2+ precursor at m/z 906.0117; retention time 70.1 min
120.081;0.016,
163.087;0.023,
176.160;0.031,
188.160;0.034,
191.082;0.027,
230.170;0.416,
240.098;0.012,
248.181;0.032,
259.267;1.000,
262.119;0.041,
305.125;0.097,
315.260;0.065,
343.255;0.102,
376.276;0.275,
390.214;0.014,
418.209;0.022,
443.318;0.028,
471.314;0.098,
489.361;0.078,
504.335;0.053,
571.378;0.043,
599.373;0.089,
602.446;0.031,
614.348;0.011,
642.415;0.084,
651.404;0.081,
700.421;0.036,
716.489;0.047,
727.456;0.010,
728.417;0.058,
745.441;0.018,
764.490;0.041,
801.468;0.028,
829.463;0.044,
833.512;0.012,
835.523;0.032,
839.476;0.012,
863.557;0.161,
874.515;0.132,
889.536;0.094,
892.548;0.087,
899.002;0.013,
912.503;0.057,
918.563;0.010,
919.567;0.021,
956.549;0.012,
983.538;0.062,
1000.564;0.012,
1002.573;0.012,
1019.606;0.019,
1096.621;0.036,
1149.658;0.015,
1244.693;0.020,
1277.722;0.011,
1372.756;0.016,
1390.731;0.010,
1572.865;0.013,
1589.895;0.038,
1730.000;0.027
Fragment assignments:
120.081,F immonium
230.170,cleaved tag
315.260,a1
343.255,b1
376.276,y1
443.318,a2
471.314,b2
504.335,y2
571.378,a3
599.373,b3
651.404,y3
700.421,a4
728.417,b4
764.490,y4
801.468,a5
829.463,b5
835.523,y5
912.503,b6-CH4SO
918.563,y6-CH4SO
983.538,b7-CH4SO
1019.606,y7-CH4SO
1096.621,b8-CH4SO
Likeliest peptide: (tmt)-LQQETM(ox)ALFQK(tmt) 0.99
Modifications: a TMT 6/10/11-plex tag on the N-terminus, oxidation on M6 and a TMT 6/10/11-plex tag on K11 | Molecular formula: C75[13C]8H137N17[15N]2O23S | Calculated monoisotopic mass: 1810.0065 Da | Precursor error: +1.3 ppm | Share of listed intensity explained: 42% | Taxon: Bacillus subtilis | Observed mass: 1810.009 Da

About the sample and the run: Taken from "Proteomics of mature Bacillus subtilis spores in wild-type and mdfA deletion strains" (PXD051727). The sample was sourced from Bacillus subtilis PY79. Conditions of this sample: strain: PY79; material: mature spores; extract: high pH reversed-phase peptide fraction; fraction: 5. Digestion protease: trypsin. The measurements were made on Orbitrap Fusion.